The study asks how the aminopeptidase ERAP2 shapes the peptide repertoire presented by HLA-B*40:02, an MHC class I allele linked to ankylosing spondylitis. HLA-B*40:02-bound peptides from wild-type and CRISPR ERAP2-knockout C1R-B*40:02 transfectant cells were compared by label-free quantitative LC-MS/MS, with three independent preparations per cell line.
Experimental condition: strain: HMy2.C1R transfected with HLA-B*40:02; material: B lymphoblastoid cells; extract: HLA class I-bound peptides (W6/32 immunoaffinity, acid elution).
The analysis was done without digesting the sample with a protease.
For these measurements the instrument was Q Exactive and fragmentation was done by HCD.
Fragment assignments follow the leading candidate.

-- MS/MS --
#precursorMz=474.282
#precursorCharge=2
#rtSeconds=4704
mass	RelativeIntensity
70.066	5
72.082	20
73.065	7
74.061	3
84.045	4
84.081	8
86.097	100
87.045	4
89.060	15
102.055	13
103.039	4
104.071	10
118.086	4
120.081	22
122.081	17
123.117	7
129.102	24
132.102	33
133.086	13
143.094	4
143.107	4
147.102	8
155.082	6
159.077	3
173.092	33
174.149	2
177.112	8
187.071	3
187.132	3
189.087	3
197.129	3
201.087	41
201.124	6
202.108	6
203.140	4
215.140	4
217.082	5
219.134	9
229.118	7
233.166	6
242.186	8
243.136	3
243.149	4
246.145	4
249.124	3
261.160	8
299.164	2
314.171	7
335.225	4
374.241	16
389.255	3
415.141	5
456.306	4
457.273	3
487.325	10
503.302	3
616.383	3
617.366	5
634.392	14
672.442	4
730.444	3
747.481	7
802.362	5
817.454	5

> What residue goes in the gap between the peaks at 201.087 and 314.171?
Taking the difference yields 113.084, in agreement with leucine or isoleucine (L/I), residue mass 113.084.

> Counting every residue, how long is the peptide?
The peptide has 8 residues.

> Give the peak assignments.
- y1, 132.102
- y2, 246.145
- y3, 374.241
- y4, 487.325
- y5, 634.392
- y6, 747.481
- b2, 201.087
- b3, 314.171
- y2-NH3, 229.118
- y5-NH3, 617.366
- y6-NH3, 730.444
- a2, 173.092
- int EI-CO, 215.140
- int IF-CO, 233.166
- int LK, 242.186
- int EI, 243.136
- int IF, 261.160
- int FLK, 389.255
- int FLKN, 503.302
- imm(E-H2O), 84.045
- imm(K-NH3), 84.081
- imm(L/I), 86.097
- imm(E), 102.055
- imm(F), 120.081

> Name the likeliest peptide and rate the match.
AEIFLKNL
How sure: secure

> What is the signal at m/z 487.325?
The ion at m/z 487.325 is y4, corresponding to the last 4 residues (LKNL), charge 1+.

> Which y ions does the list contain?
y1, y2, y3, y4, y5 and y6.

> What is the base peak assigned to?
The m/z 86.097 peak is imm(L/I), meaning the immonium ion of leucine or isoleucine.

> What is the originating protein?
Cystathionine gamma-lyase (CTH, P32929), residues 325 to 332.